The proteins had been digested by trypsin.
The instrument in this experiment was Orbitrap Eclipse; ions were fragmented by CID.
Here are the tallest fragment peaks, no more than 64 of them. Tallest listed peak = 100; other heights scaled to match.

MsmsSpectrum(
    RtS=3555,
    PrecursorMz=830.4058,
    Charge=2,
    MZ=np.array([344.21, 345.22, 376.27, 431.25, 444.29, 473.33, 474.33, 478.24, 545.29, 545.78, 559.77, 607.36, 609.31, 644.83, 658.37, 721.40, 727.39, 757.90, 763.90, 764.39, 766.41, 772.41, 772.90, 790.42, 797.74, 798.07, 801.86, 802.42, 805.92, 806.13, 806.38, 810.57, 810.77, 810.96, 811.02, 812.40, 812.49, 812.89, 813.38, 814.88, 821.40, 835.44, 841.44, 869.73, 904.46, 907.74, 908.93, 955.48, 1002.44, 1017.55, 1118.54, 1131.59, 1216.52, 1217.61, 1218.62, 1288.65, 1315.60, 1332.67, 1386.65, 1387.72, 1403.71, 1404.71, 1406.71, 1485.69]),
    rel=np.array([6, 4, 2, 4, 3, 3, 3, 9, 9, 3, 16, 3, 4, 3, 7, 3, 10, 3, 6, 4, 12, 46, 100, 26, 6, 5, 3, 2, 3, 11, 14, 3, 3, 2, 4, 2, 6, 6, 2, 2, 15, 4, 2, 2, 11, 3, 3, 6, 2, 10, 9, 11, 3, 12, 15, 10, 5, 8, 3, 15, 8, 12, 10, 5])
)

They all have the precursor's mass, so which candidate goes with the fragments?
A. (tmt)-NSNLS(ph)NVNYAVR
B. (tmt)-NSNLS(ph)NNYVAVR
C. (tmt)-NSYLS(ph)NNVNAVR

Candidate B.

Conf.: confident
Assignments: 344.21 is b1+ | 345.22 is y3+ | 431.25 is b2+ | 444.29 is y4+ | 545.29 is b3+ | 607.36 is y5+ | 658.37 is b4+ | 721.40 is y6+ | 727.39 is b5-H3PO4+ | 821.40 is prec-H2O++ | 835.44 is y7+ | 841.44 is b6-H3PO4+ | 904.46 is y8-H3PO4+ | 955.48 is b7-H3PO4+ | 1002.44 is y8+ | 1017.55 is y9-H3PO4+ | 1118.54 is b8-H3PO4+ | 1131.59 is y10-H3PO4+ | 1216.52 is b8+ | 1217.61 is b9-H3PO4+ | 1218.62 is y11-H3PO4+ | 1288.65 is b10-H3PO4+ | 1315.60 is b9+ | 1387.72 is b11-H3PO4+ | 1485.69 is b11+